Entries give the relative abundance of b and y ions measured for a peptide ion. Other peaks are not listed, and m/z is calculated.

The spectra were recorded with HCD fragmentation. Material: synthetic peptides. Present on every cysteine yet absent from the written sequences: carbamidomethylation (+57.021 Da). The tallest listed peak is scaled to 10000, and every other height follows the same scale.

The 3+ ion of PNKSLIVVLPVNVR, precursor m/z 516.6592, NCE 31
175.119[200](y1) 212.103[100](b2) 292.679[3201](y5²⁺) 327.203[200](b6²⁺) 340.198[300](b3) 349.221[600](y6²⁺) 376.737[1100](b7²⁺) 388.230[500](y3) 426.271[600](b8²⁺) 487.299[600](y4)
540.314[300](b5) 584.352[10000](y5) 653.398[700](b6) 697.436[1500](y6) 752.466[1500](b7) 796.504[1000](y7) 851.535[900](b8) 895.572[200](y8) 964.619[100](b9)

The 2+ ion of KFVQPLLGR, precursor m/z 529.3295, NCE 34
175.119[1155](y1) 232.140[769](y2) 276.171[1924](b2) 278.184[385](y5²⁺) 345.224[513](y3) 375.239[1410](b3) 503.298[385](b4) 555.361[10000](y5) 683.420[3463](y6) 782.488[6155](y7)
929.557[4361](y8)

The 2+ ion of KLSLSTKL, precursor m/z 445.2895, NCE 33
132.102[1906](y1) 242.186[1906](b2) 260.197[6192](y2) 329.218[953](b3) 361.245[2381](y3) 442.302[953](b4) 448.277[3811](y4) 529.334[953](b5) 561.361[1429](y5) 630.382[4288](b6)
648.393[10000](y6) 758.477[1906](b7) 761.477[5238](y7)

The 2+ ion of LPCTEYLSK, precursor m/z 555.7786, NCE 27
147.113[200](y1) 211.144[400](b2) 234.145[400](y2) 371.175[200](b3) 450.710[500](y7²⁺) 499.237[10000](y8²⁺) 510.292[200](y4) 639.335[100](y5) 740.383[400](y6) 764.328[100](b6)
900.413[800](y7) 997.466[400](y8)

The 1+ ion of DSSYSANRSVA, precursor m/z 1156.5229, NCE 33
290.098[200](b3) 432.257[500](y4) 540.194[400](b5) 546.299[500](y5) 611.231[300](b6) 617.337[500](y6) 704.369[300](y7) 867.432[500](y8) 881.375[1801](b8) 954.464[200](y9)
968.407[600](b9) 1041.496[10000](y10) 1067.475[700](b10)

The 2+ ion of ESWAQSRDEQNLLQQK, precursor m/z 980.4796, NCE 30
147.113[1000](y1) 275.171[8901](y2) 403.161[800](b3) 403.230[6602](y3) 474.198[500](b4) 516.314[7500](y4) 602.257[500](b5) 609.263[1000](b10²⁺) 629.398[2400](y5) 666.284[7598](b11²⁺)
722.826[7202](b12²⁺) 743.441[1700](y6) 779.368[3201](b13²⁺) 843.398[2100](b14²⁺) 845.390[800](b7) 871.500[1000](y7) 872.442[2000](y14²⁺) 907.427[2400](b15²⁺) 915.958[3701](y15²⁺) 960.417[2400](b8)
1000.542[1801](y8) 1089.460[3201](b9) 1115.569[1899](y9) 1217.518[3301](b10) 1331.561[3501](b11) 1444.645[5601](b12) 1557.729[10000](b13) 1685.788[4299](b14)